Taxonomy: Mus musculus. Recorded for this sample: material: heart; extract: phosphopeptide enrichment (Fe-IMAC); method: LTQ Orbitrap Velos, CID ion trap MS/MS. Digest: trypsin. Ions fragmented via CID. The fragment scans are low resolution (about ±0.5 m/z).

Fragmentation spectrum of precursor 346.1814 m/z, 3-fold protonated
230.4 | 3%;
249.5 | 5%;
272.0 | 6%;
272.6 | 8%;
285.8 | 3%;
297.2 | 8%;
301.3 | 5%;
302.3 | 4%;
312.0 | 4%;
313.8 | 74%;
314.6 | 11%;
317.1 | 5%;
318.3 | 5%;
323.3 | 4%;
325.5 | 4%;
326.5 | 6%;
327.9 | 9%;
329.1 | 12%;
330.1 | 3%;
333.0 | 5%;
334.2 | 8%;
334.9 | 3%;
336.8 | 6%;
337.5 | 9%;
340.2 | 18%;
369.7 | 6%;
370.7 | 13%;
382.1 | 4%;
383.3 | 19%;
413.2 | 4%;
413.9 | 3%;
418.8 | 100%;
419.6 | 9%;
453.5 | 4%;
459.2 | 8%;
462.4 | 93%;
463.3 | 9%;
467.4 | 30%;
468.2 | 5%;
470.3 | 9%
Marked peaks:
mz,ion
418.8,y7(2+)
462.4,y8(2+) +S
383.3,y6(2+) or b7(2+)
313.8,prec-H3PO4(3+)
Leading candidate: LSALGRS(ph)PR, very high, 99%
Modified residues: phosphorylation on S7
Precursor mass error: -0.3 ppm
Intensity explained: 52%
Cleavages seen: 2 of 8
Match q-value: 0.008
From protein: Striated muscle-specific serine/threonine-protein kinase (Speg, Q62407)
Protein's organism: Mus musculus